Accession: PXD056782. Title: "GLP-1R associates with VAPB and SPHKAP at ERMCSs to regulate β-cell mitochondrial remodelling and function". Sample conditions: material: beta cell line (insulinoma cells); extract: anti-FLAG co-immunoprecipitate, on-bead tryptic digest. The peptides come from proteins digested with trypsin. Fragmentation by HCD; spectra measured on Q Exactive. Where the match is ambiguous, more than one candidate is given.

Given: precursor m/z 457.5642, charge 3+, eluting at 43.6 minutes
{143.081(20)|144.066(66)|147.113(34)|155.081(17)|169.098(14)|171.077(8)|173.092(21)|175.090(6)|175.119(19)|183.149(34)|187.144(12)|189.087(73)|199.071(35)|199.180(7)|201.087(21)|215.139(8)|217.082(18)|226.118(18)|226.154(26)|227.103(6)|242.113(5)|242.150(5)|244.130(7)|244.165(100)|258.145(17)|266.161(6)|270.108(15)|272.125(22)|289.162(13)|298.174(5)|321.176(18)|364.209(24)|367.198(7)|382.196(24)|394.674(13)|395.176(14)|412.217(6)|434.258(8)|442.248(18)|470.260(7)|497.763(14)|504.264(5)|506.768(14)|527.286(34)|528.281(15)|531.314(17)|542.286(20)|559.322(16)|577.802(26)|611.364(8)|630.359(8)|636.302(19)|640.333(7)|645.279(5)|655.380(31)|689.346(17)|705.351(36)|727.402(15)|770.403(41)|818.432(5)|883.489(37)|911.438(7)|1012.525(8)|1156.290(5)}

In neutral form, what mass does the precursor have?
Neutral mass = 3 × (m/z − 1.00728) = 1369.671 Da.

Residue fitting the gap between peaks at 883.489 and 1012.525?
The separation is 129.036, consistent with glutamate (E) at residue mass 129.043.

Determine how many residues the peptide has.
It has 13 residues.

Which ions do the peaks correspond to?
147.11 -> y1 +K, 244.17 -> y2 +P, 470.26 -> y4 +PE, 527.29 -> y5 +G, 655.38 -> y6 +K, 770.40 -> y7 +D, 883.49 -> y8 +L, 442.25 -> y8++, 1012.53 -> y9 +E, 506.77 -> y9++, 542.29 -> y10++ +A, 577.80 -> y11++ +A, 217.08 -> b2 +DT, 226.15 -> y2-H2O, 497.76 -> y9-H2O++, 199.07 -> b2-H2O, 270.11 -> b3-H2O, 189.09 -> a2, 143.08 -> int. AA, 155.08 -> int. GP, 173.09 -> int. TA, 201.09 -> int. AE, 227.10 -> int. PE, 244.13 -> int. DK, 272.13 -> int. AAE, 412.22 -> int. KGPE

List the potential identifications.
* DTAAELDKGPEPK (99%)

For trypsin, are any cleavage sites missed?
1 found, after K8.

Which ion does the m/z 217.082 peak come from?
The ion b2 accounts for m/z 217.082: the first 2 residues (DT), charge 1+.

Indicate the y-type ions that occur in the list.
y1, y2, y4, y5, y6, y7, y8, y9, y10 and y11.

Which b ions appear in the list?
b2.